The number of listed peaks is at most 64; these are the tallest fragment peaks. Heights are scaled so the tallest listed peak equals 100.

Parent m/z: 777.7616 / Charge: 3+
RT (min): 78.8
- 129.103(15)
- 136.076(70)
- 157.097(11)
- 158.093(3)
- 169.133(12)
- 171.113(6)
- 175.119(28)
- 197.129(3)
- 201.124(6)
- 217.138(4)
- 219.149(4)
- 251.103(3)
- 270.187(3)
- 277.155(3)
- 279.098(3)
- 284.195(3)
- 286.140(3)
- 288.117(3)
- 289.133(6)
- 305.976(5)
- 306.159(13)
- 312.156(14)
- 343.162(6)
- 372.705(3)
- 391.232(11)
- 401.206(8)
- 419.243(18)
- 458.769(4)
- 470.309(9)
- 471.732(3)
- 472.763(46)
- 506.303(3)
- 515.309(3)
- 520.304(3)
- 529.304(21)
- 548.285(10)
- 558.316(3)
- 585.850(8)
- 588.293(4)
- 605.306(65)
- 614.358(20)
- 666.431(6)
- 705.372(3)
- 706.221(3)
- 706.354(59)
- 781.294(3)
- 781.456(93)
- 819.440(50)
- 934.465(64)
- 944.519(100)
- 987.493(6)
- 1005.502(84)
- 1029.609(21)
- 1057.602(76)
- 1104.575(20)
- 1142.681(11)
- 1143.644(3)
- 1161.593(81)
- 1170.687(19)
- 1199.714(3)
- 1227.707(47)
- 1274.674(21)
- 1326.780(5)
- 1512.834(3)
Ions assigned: y1 at 175.119 | y2 at 306.159 | y3 at 419.243 | y4 at 548.285 | y5 at 605.306 | y6 at 706.354 | y7 at 819.440 | y8 at 934.465 | y9 at 1005.502 | y10 at 1104.575 | y11 at 1161.593 | y12 at 1274.674 | b4 at 470.309 | b6 at 666.431 | b7 at 781.456 | b7²⁺ at 391.232 | b8 at 944.519 | b8²⁺ at 472.763 | b9 at 1057.602 | b9²⁺ at 529.304 | b10 at 1170.687 | b10²⁺ at 585.850 | b11 at 1227.707 | b11²⁺ at 614.358 | b12 at 1326.780 | b14 at 1512.834 | y1-NH3 at 158.093 | y2-NH3 at 289.133 | y9-H2O at 987.493 | b9-H2O²⁺ at 520.304 | a9 at 1029.609 | a11 at 1199.714 | int GV-CO at 129.103 | int GV at 157.097 | int PV-CO at 169.133 | int LG at 171.113 | int PV at 197.129 | int VT at 201.124 | int DY-CO at 251.103 | int YL at 277.155 | int DY at 279.098 | int LLG at 284.195 | int VAD at 286.140 | int TGE at 288.117 | int PVD at 312.156 | int GVAD at 343.162 | int ADLT at 401.206 | Y immonium at 136.076
Match: LRVTPVDYLLGVADLTGELMR (very high)
PTMs: none | Formula: C104H175N27O31S | Mass error: -1.6 ppm | Bond coverage: 16 of 20 | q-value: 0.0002 | Protein: Translin-associated protein X (TSNAX, Q99598) | Location: 180-200 | Protein's organism: Homo sapiens | Precursor neutral mass: 2330.263 Da | Stretches of unproven order: L1-T4, P5-V6

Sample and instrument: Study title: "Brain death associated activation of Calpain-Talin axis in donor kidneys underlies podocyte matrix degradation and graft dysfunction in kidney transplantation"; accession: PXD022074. The origin of the sample is Homo sapiens. Experimental condition: run type: fraction series; material: kidney cortex biopsy, pooled; fraction: gel slice 17. The proteins were cleaved with trypsin. Instrument: Q Exactive HF.